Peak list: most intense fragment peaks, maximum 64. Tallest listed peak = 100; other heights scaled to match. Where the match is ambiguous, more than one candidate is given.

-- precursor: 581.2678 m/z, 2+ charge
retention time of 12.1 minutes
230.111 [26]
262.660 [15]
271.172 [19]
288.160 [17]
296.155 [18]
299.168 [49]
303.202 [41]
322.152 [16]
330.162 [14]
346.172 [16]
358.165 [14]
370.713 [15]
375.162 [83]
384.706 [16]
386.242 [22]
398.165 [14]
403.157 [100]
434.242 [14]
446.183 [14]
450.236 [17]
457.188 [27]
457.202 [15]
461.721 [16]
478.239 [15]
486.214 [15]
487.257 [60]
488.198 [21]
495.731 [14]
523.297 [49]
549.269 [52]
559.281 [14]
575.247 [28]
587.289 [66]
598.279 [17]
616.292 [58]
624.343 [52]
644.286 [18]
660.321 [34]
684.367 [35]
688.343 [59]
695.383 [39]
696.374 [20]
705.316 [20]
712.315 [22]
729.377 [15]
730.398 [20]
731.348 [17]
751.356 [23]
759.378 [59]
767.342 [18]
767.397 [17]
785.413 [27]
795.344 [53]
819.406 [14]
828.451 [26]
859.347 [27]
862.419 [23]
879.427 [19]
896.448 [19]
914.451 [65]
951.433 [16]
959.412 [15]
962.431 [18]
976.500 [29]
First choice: [Glu->pyro-Glu]-EAGYATHM[Oxidation]VGK
Match probability: 50%
Competing matches: anything else, probability 50%
Peak assignments: {"303.20": "y3", "375.16": "a4", "403.16": "b4", "450.24": "y4", "457.19": "internal ATHM[Oxidation]", "461.72": "y8++", "523.30": "y5-CH4SO", "549.27": "p-CH4SO++", "575.25": "b6", "587.29": "y5", "624.34": "y6-CH4SO", "688.34": "y6", "695.38": "y7-CH4SO", "712.32": "b7", "759.38": "y7", "795.34": "b8-CH4SO", "859.35": "b8", "951.43": "b10-CH4SO", "962.43": "y9-NH3"}

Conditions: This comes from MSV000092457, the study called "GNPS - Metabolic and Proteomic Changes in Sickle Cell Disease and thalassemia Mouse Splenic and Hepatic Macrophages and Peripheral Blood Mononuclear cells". Organism(s): Mus musculus. The study asks how macrophage metabolism and proteome are reprogrammed in two mouse models of beta-globin disorders: Berkeley sickle cell mice (Berk-ss) and beta-thalassemia mice (Hbbth3/+). Both are compared with background C57BL6/J mice. Spleen macrophages, liver macrophages and peripheral blood mononuclear cells were profiled by metabolomics and proteomics. Sample conditions: material: spleen macrophages; health: beta-thalassemia; genotype: Hbbth3/+ (heterozygous beta1/beta2 globin deletion). Proteins were cut into peptides with trypsin. Acquired on timsTOF Pro 2.